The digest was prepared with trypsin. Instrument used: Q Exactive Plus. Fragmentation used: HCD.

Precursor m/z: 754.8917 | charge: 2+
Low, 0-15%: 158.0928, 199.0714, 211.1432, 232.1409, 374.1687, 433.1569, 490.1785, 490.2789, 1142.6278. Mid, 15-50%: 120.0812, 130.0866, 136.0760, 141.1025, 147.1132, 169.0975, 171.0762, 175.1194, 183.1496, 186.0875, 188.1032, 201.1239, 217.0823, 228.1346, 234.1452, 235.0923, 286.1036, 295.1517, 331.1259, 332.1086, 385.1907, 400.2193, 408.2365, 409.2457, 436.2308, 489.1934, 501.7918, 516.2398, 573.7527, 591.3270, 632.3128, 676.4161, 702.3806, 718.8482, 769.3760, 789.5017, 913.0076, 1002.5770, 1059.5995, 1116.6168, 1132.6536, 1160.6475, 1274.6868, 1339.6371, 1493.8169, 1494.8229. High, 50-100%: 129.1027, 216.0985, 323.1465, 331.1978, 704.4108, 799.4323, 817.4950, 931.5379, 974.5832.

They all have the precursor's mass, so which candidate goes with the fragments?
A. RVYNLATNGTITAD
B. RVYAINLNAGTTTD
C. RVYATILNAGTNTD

Option: C; peptide: RVYATILNAGTNTD. Looking at matched b and y ions, we get 0 for A, 3 for B and 11 for C.

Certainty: 99%
Assignments: 235.0923 [y2], 490.2789 [b4], 591.3270 [b5], 704.4108 [b6], 817.4950 [b7], 931.5379 [b8], 1002.5770 [b9], 501.7918 [b9++], 1059.5995 [b10], 1160.6475 [b11], 1274.6868 [b12], 217.0823 [y2-H2O], 331.1259 [y3-H2O], 332.1086 [y3-NH3], 433.1569 [y4-NH3], 489.1934 [y5-H2O], 490.1785 [y5-NH3], 1142.6278 [b11-H2O], 676.4161 [a6], 789.5017 [a7], 974.5832 [a9], 1132.6536 [a11], 374.1687 [internal-GTNT], 136.0760 [imm Y]